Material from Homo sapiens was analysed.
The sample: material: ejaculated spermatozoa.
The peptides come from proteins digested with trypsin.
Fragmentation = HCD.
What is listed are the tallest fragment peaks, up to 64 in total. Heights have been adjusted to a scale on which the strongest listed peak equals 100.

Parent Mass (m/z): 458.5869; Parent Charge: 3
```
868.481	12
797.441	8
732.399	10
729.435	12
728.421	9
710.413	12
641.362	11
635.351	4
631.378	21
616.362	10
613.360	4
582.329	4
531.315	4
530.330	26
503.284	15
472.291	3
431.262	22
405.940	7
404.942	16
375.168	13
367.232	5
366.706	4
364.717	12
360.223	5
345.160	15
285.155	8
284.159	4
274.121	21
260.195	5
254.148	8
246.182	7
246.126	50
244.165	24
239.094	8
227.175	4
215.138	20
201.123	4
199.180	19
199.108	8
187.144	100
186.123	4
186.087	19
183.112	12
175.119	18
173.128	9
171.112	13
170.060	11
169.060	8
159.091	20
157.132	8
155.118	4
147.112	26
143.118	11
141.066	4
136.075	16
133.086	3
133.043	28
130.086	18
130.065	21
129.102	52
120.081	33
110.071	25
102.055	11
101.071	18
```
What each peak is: y1 +K = 147.112, y2 +V = 246.182, y3 +N = 360.223, y4 +A = 431.262, y5 +V = 530.330, y6 +T = 631.378, y7 +P = 728.421, y7++ = 364.717, b2 +TL = 215.138, b3 +C(+57.02) = 375.168, y1-H2O = 129.102, y1-NH3 = 130.086, y6-H2O = 613.360, y7-H2O = 710.413, y8-H2O = 797.441, y9-H2O = 868.481, a2 = 187.144, VAN internal = 285.155, C(+57.02)LA internal = 345.160, imm. C(cam) = 133.043
First choice: TLC(+57.02)LASPTVANVK (confident, 99%)
Mods: carbamidomethylation on C3
Elemental formula: C59H104N16O19S
Theoretical neutral mass: 1372.7384 Da
Precursor error: +0.3 ppm
Cleavages seen: 9 of 12
Source protein: IQ domain-containing protein N (IQCN, Q9H0B3)
Stretches of unproven order: T1-L2, L4-S6